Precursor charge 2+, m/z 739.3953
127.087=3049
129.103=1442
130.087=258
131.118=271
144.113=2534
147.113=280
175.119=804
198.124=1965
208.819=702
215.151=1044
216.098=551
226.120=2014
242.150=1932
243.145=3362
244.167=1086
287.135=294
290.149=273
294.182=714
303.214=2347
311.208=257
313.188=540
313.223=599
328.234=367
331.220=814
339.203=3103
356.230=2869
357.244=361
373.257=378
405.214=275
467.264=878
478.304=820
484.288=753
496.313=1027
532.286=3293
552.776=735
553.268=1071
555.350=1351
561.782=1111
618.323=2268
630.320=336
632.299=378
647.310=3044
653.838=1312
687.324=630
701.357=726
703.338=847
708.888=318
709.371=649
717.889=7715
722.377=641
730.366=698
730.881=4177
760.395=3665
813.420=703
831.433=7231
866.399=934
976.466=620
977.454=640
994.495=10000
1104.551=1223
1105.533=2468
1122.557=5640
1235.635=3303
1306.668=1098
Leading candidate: K(+43.01)AIQYAIDNDRK
Estimated confidence: high
Calculated monoisotopic mass: 1476.7685 Da; Share of listed intensity explained: 72%; Backbone bonds with an ion: 10 of 11; Neutral mass: 1476.776 Da; Residues whose order the peaks leave open: N9-D10
Ions assigned:
- 994.495: y(8)
- 831.433: y(7)
- 1122.557: y(9)
- 730.881: precursor-NH3++
- 760.395: y(6)
- 243.145: b(2)
- 1235.635: y(10)
- 532.286: y(4)
- 339.203: b(3)-NH3
- 647.310: y(5)
- 356.230: b(3)
- 144.113: a(1)
- 1105.533: y(9)-NH3
- 303.214: y(2)
- 618.323: y(10)++
- 226.120: b(2)-NH3
- 242.150: internal IQ
- 129.103: y(1)-H2O
- 653.838: y(11)++
- 1104.551: y(9)-H2O
- 561.782: y(9)++
- 1306.668: y(11)
- 553.268: y(9)-NH3++
- 215.151: a(2)
- 467.264: b(4)-NH3
- 484.288: b(4)
- 552.776: y(9)-H2O++
- 701.357: b(6)-NH3
- 813.420: y(7)-H2O
- 313.188: internal AIQ
- 328.234: a(3)
- 630.320: b(5)-NH3
- 147.113: y(1)
- 405.214: internal IQY
- 130.087: y(1)-NH3

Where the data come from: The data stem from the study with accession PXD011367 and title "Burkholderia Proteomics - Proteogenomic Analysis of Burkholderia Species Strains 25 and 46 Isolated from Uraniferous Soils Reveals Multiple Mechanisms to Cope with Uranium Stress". The sample derives from Burkholderia sp. H5.7(2011). Experimental condition: strain: SRS-46; genome: SAMN08567954; material: cells; treatment: untreated (no uranium); dose: 0 µM uranium; time: 1 day; medium: 4 M medium with 0.04% yeast extract. The proteins had been digested by trypsin. Acquisition instrument: Q Exactive.